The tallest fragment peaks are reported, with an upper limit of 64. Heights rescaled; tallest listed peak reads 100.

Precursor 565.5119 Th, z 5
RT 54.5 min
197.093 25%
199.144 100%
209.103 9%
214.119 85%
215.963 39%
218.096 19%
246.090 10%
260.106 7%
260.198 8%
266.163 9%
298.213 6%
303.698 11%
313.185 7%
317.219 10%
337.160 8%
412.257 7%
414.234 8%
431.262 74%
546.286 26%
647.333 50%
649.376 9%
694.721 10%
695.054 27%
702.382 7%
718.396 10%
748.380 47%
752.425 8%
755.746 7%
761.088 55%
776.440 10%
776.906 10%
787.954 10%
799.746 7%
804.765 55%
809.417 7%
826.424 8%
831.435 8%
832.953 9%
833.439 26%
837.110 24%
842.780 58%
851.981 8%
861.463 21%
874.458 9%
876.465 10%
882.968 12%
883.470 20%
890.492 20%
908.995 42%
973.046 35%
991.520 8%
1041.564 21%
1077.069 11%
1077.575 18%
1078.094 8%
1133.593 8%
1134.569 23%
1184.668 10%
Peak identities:
b2	199.14
internal AH	209.10
internal VN	214.12
internal NM-CO	218.10
internal NM	246.09
internal MGA	260.11
y2	260.20
internal HK	266.16
b3	298.21
internal VVN	313.19
y3	317.22
internal GAAH	337.16
b4	412.26
y4-NH3	414.23
y4	431.26
y5	546.29
y6	647.33
y18+++	694.72
y19+++	718.40
y7	748.38
y13++	752.43
y21+++	761.09
y14++	787.95
y22+++	804.77
y23+++	842.78
y15++	851.98
y8	861.46
y16++	909.00
y17++	973.05
y18++	1041.56
y11	1184.67
Assignment: VVVNMGAAHKNQAYRPLLLTTDNGIK
P(correct): 99%
Next best: -
Mods: none; Monoisotopic mass: 2822.5225 Da; Bond coverage: 19 of 25; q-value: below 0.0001; Observed mass: 2822.523 Da; Order not fixed by the main ion series: G6-A7, Y14-R15, P16-L18, I25-K26

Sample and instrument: Species sampled: Streptococcus mutans serotype C. The proteins were cleaved with trypsin. Spectrometer: Q Exactive HF.